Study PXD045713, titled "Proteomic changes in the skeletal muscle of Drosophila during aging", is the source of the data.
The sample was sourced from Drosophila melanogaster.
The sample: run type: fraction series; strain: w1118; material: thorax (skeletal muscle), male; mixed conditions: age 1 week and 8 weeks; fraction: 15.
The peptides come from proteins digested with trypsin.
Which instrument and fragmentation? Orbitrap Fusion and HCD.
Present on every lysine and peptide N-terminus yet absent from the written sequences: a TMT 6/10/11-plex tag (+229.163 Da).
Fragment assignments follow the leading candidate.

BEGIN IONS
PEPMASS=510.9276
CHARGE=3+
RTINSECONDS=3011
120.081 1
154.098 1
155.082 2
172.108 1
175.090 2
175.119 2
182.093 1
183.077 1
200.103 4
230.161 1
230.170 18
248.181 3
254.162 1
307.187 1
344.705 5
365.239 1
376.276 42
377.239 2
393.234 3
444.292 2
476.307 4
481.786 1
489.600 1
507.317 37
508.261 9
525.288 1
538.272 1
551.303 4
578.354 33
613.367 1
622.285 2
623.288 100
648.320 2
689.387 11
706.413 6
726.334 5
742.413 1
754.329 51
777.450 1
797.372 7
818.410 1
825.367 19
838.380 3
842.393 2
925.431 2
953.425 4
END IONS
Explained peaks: 172.108 (internal AQ-CO), 200.103 (internal AQ), 230.170 (cleaved tag), 254.162 (y2^2+), 365.239 (a1), 376.276 (y1), 393.234 (b1), 507.317 (y2), 508.261 (b2), 578.354 (y3), 623.288 (b3), 689.387 (y4-NH3), 706.413 (y4), 726.334 (a4), 754.329 (b4), 777.450 (y5), 797.372 (a5), 825.367 (b5), 925.431 (a6), 953.425 (b6)
Ranked matches:
1. YDDMAQAMK (0.99)
Calculated monoisotopic mass: 1529.7624 Da | Mass error: -0.9 ppm | Explained intensity: 88% | Bonds covered: 8 of 8 | Observed mass: 1529.761 Da | Order not fixed by the main ion series: none